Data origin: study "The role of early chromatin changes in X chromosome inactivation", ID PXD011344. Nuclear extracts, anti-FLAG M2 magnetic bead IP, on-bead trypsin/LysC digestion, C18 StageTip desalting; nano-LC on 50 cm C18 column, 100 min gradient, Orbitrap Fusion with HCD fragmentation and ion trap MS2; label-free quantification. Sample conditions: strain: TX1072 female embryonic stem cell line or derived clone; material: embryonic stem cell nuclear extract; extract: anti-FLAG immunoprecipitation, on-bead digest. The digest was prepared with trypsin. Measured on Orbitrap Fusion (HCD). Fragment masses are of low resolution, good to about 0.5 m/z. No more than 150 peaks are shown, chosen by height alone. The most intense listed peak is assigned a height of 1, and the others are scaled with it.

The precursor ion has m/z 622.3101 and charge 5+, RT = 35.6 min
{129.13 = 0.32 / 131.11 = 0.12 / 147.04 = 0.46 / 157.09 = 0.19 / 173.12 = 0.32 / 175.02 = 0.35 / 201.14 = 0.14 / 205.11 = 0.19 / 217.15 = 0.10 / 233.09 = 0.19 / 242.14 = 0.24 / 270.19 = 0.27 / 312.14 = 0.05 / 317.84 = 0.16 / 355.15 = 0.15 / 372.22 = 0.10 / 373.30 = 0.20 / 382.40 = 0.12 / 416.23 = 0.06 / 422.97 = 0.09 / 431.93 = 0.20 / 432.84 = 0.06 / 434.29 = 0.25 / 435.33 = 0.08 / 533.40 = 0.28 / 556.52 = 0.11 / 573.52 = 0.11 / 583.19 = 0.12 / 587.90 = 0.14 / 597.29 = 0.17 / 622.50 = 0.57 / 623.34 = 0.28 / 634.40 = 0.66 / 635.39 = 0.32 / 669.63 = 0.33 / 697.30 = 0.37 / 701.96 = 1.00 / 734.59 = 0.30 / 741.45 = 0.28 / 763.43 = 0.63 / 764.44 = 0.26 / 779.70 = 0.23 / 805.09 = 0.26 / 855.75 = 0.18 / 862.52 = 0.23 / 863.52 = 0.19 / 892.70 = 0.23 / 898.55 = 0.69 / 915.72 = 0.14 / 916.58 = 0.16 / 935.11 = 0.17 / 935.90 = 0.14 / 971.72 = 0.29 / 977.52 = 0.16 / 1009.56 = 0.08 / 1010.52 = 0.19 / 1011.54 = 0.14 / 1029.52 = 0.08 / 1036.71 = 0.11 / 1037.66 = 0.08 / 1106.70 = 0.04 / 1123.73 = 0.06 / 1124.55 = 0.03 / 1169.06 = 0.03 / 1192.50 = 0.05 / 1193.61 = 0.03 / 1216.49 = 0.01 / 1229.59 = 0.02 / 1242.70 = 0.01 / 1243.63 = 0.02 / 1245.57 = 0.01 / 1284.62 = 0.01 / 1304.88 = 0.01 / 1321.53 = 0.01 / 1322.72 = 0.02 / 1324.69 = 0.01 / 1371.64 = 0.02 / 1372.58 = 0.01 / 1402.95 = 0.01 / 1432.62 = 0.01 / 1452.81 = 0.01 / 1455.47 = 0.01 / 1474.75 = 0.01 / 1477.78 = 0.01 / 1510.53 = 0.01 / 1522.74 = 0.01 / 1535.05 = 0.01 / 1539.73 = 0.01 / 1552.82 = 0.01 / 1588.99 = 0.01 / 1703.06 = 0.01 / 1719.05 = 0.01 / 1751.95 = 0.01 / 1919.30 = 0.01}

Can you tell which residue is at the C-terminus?
K, lysine.

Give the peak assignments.
y1-H2O at 129.13; y1 at 147.04; b2-H2O at 157.09; b2 at 175.02; b3-H2O at 270.19; y5^2+ at 317.84; y6^2+ at 382.40; y7^2+ at 431.93; y3 at 434.29; y3 M+1 at 435.33; y4 at 533.40; y10^2+ at 597.29; y5 at 634.40; y5 M+1 at 635.39; b13-H2O^2+ or y19^3+ at 741.45; y6 at 763.43; y6 M+1 at 764.44; y20^3+ at 779.70; y14^2+ at 805.09; y7 at 862.52; y23^3+ at 898.55; y8 at 977.52; b20^2+ at 1123.73; y20^2+ at 1169.06; y10 at 1192.50; y10 M+1 at 1193.61; b11 at 1243.63

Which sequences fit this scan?
SSLQENLDLKDKQASEENTDVETVMRK, 99%

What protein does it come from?
Supervillin (Svil, Q8K4L3), residues 983 to 1009.

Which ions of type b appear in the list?
b2, b11 and b20.